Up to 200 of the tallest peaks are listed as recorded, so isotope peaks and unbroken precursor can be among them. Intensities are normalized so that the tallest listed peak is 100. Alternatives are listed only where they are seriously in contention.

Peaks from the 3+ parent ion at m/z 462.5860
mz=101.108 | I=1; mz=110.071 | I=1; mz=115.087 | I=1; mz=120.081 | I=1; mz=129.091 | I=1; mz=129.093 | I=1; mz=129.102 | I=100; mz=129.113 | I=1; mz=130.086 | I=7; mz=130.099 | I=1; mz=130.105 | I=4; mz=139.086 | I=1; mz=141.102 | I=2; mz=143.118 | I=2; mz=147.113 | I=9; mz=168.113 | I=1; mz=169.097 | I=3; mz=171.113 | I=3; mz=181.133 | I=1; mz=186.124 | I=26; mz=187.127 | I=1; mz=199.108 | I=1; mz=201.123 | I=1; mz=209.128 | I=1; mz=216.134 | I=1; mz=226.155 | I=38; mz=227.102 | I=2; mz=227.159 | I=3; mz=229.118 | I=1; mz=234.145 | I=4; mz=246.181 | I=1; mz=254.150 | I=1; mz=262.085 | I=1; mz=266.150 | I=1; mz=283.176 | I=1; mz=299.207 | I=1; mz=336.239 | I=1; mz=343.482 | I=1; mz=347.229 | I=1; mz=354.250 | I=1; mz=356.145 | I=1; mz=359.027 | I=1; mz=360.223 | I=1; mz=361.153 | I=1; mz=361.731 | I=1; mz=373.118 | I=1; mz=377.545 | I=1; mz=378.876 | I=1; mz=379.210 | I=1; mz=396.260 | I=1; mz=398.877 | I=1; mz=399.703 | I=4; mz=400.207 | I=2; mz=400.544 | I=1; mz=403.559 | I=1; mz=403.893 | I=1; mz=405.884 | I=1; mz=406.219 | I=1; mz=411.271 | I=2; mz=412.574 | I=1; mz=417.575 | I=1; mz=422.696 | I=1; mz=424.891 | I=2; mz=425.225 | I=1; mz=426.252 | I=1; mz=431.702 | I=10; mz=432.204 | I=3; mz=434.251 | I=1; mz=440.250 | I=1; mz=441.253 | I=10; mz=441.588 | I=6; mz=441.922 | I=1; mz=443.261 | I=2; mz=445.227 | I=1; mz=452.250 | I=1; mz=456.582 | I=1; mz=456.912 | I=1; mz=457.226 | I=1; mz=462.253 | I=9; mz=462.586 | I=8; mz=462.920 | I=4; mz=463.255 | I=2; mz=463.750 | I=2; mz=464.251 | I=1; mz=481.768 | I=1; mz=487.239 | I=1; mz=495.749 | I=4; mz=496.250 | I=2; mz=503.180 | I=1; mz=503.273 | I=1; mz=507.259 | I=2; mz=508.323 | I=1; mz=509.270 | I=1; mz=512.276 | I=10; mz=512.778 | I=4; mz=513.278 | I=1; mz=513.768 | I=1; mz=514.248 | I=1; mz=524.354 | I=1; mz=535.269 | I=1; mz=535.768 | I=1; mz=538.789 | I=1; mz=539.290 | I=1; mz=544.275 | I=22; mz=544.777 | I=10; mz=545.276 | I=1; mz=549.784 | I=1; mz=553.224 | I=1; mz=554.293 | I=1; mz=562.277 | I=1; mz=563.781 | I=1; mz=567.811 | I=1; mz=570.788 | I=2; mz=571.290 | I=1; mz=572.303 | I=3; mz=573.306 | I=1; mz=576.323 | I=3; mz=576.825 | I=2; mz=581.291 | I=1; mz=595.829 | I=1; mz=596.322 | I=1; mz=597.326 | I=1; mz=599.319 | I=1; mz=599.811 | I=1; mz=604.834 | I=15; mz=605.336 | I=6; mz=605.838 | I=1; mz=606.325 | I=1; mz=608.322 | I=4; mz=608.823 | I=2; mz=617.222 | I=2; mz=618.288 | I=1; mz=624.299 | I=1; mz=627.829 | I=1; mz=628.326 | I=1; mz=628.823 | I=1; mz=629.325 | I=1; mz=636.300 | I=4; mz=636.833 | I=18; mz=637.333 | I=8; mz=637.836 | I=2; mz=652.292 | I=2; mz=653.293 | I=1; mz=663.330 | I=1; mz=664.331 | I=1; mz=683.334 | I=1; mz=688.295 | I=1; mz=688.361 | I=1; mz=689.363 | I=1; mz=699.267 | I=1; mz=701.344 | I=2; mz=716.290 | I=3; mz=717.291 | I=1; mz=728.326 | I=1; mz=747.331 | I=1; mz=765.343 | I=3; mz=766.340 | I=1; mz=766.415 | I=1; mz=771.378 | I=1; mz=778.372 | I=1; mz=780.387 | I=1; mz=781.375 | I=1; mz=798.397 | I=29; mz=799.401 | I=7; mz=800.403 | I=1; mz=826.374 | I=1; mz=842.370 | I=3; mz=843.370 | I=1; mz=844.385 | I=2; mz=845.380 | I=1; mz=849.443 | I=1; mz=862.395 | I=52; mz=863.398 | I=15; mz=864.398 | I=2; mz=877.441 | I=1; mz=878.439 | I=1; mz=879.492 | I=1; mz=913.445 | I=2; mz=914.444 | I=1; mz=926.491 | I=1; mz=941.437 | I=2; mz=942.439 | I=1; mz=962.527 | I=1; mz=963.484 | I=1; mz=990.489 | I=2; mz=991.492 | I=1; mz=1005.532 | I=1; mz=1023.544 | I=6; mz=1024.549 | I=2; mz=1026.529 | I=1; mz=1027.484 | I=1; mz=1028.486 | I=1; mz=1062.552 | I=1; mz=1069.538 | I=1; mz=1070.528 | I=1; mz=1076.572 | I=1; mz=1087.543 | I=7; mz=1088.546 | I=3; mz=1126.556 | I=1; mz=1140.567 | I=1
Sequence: LGKPKPEEM[Oxidation]NVK
Estimated probability: 99%
Modified residues: oxidation on M9; Elemental formula: C60H104N16O19S; Error: -1.6 ppm; Share of listed intensity explained: 75%; Backbone bonds with an ion: 11 of 11; From protein: Myosin light chain 4 (MYL4, P12829); Position in protein: 98-109; Protein's organism: Homo sapiens; Precursor neutral mass: 1384.736 Da; Residues the ladder does not order: none
Ion assignments:
101.108: K immonium
129.102: y_1-H2O
130.086: y_1-NH3
141.102: b_3-H2O^2
143.118: a_2
147.113: y_1
171.113: b_2
246.181: y_2
283.176: int(GKP)
299.207: b_3
354.250: int(KPK)
356.145: int(PEE)
360.223: y_3
361.153: int(M[Oxidation]NV)
396.260: b_4
399.703: y_7-CH4SO^2
400.207: y_7-CH4SO^2 isotope
405.884: y_10^3
406.219: y_10^3 isotope
411.271: int(GKPK)
422.696: y_7-H2O^2
424.891: y_11^3
425.225: y_11^3 isotope
431.702: y_7^2
432.204: y_7^2 isotope
440.250: b_8^2
441.253: parent-CH4SO^3
441.588: parent-CH4SO^3 isotope
441.922: parent-CH4SO^3 2nd isotope
443.261: y_4-CH4SO
452.250: int(PKPE)
456.582: parent-H2O^3
456.912: parent-NH3^3
462.586: parent^3
462.920: parent^3 isotope
463.255: parent^3 2nd isotope
463.750: y_8-CH4SO^2
464.251: y_8-CH4SO^2 isotope
487.239: y_8-NH3^2
495.749: y_8^2
496.250: y_8^2 isotope
503.180: int(PEEM[Oxidation])
507.259: y_4
512.276: y_9-CH4SO^2
512.778: y_9-CH4SO^2 isotope
513.278: y_9-CH4SO^2 2nd isotope
513.768: b_9^2
524.354: b_5
535.269: y_9-H2O^2
535.768: y_9-H2O^2 isotope
544.275: y_9^2
544.777: y_9^2 isotope
545.276: y_9^2 2nd isotope
562.277: b_10-NH3^2
570.788: b_10^2
571.290: b_10^2 isotope
572.303: y_5-CH4SO
573.306: y_5-CH4SO isotope
576.323: y_10-CH4SO^2
576.825: y_10-CH4SO^2 isotope
581.291: int(PKPEE)
599.319: y_10-H2O^2
599.811: y_10-NH3^2
604.834: y_11-CH4SO^2
605.336: y_11-CH4SO^2 isotope
605.838: y_11-CH4SO^2 2nd isotope
608.322: y_10^2
608.823: y_10^2 isotope
617.222: int(PEEM[Oxidation]N)
618.288: y_5-H2O
627.829: y_11-H2O^2
628.326: y_11-NH3^2
628.823: y_11-NH3^2 isotope
629.325: y_11-NH3^2 2nd isotope
636.300: y_5
636.833: y_11^2
637.333: y_11^2 isotope
637.836: y_11^2 2nd isotope
701.344: y_6-CH4SO
716.290: int(PEEM[Oxidation]NV)
717.291: int(PEEM[Oxidation]NV) isotope
728.326: int(PKPEEM[Oxidation])
747.331: y_6-H2O
765.343: y_6
766.340: y_6 isotope
798.397: y_7-CH4SO
799.401: y_7-CH4SO isotope
800.403: y_7-CH4SO 2nd isotope
844.385: y_7-H2O
862.395: y_7
863.398: y_7 isotope
864.398: y_7 2nd isotope
879.492: b_8
926.491: y_8-CH4SO
962.527: b_9-CH4SO
990.489: y_8
991.492: y_8 isotope
1023.544: y_9-CH4SO
1024.549: y_9-CH4SO isotope
1026.529: b_9
1069.538: y_9-H2O
1076.572: b_10-CH4SO
1087.543: y_9
1088.546: y_9 isotope
1140.567: b_10

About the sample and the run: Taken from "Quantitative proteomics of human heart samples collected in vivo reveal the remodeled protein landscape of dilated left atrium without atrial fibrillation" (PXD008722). Sample organism: Homo sapiens. Conditions of this sample: material: right atrium biopsy; clinical group: mitral valve regurgitation; fraction: 11. The peptides come from proteins digested with trypsin. Peptides were fragmented with HCD and the spectra were recorded on Q Exactive.